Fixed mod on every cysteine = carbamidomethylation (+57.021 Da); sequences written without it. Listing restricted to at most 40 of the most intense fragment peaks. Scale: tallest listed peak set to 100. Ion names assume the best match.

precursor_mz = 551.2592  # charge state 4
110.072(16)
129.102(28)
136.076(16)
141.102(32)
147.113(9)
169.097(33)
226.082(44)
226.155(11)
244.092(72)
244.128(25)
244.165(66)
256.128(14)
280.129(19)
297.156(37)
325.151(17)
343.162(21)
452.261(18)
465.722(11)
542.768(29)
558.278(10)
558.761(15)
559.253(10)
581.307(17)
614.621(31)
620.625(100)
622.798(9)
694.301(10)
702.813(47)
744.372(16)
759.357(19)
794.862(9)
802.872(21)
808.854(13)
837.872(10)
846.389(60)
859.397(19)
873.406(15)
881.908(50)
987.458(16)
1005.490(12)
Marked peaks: 147.113 (y1 +K) | 244.165 (y2 +P) | 452.261 (y4 +AH) | 581.307 (y5 +E) | 744.372 (y6 +Y) | 859.397 (y7 +D) | 987.458 (y8 +Q) | 558.278 (y9++ +K) | 622.798 (y10++ +E) | 702.813 (y11++ +C) | 759.357 (y12++ +L) | 802.872 (y13++ +S) | 846.389 (y14++ +S) | 881.908 (y15++ +A) | 620.625 (y16+++ +P) | 465.722 (y16++++) | 244.092 (b2 +EN) | 343.162 (b3 +V) | 129.102 (y1-H2O) | 226.155 (y2-H2O) | 694.301 (y11-NH3++) | 837.872 (y14-NH3++) | 873.406 (y15-NH3++) | 226.082 (b2-H2O) | 325.151 (b3-H2O) | 141.102 (PA-CO internal) | 169.097 (PA internal) | 256.128 (PAS internal) | 110.072 (immonium H) | 136.076 (immonium Y)
Possible identities:
- ENVPASSLCEKQDYEAHPK (0.99)
Mass error: +0.8 ppm
Share of listed intensity explained: 81%
Bond coverage: 16 of 18

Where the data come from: Sample conditions: run type: standard. Fragmented by HCD. Source: synthetic peptides.